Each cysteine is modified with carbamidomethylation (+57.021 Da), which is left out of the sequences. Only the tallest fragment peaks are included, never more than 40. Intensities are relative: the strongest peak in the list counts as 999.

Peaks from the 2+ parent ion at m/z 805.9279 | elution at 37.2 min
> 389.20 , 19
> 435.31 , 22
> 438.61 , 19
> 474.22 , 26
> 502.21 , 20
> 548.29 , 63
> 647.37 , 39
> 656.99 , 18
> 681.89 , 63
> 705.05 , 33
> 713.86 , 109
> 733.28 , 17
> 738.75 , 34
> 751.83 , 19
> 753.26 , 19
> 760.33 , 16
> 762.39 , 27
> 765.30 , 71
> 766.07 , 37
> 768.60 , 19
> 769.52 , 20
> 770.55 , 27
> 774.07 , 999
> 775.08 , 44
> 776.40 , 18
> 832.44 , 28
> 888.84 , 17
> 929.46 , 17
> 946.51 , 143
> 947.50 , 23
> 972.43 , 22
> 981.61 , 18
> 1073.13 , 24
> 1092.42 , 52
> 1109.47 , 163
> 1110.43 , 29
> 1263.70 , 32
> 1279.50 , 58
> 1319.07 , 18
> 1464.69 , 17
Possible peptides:
1. ALM[Oxidation]GLYNGQVLCKK: 0.99
Elemental formula: C70H119N19O20S2 | Error: +5.7 ppm | Explained intensity: 30% | Cleavages seen: 9 of 13 | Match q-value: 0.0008 | From protein: Trifunctional enzyme subunit alpha, mitochondrial (Hadha, Q8BMS1) | Organism: Mus musculus | Order taken from the database: M3-G4, G8-V10, C12-K13
Labelled peaks:
> 389.20 , 19 <b4+>
> 435.31 , 22 <y3+>
> 438.61 , 19 <n/a>
> 474.22 , 26 <a5+>
> 502.21 , 20 <b5+>
> 548.29 , 63 <y4+>
> 647.37 , 39 <n/a>
> 656.99 , 18 <n/a>
> 681.89 , 63 <n/a>
> 705.05 , 33 <n/a>
> 713.86 , 109 <y12++>
> 733.28 , 17 <n/a>
> 738.75 , 34 <n/a>
> 751.83 , 19 <n/a>
> 753.26 , 19 <n/a>
> 760.33 , 16 <n/a>
> 762.39 , 27 <b7-NH3+>
> 765.30 , 71 <n/a>
> 766.07 , 37 <n/a>
> 768.60 , 19 <n/a>
> 769.52 , 20 <n/a>
> 770.55 , 27 <y13++>
> 774.07 , 999 <n/a>
> 775.08 , 44 <n/a>
> 776.40 , 18 <n/a>
> 832.44 , 28 <y7+>
> 888.84 , 17 <n/a>
> 929.46 , 17 <n/a>
> 946.51 , 143 <y8+>
> 947.50 , 23 <n/a>
> 972.43 , 22 <n/a>
> 981.61 , 18 <n/a>
> 1073.13 , 24 <n/a>
> 1092.42 , 52 <y9-NH3+>
> 1109.47 , 163 <y9+>
> 1110.43 , 29 <y9+ M+1>
> 1263.70 , 32 <n/a>
> 1279.50 , 58 <n/a>
> 1319.07 , 18 <n/a>
> 1464.69 , 17 <b13+>

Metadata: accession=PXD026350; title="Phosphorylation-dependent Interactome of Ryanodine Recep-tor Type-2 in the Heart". In terms of species, the sample is from Mus musculus. The sample: material: heart ventricle lysate. Enzyme: trypsin. Instrument: LTQ Orbitrap Discovery (fragmentation by CID). Fragment tolerance: 0.5 m/z.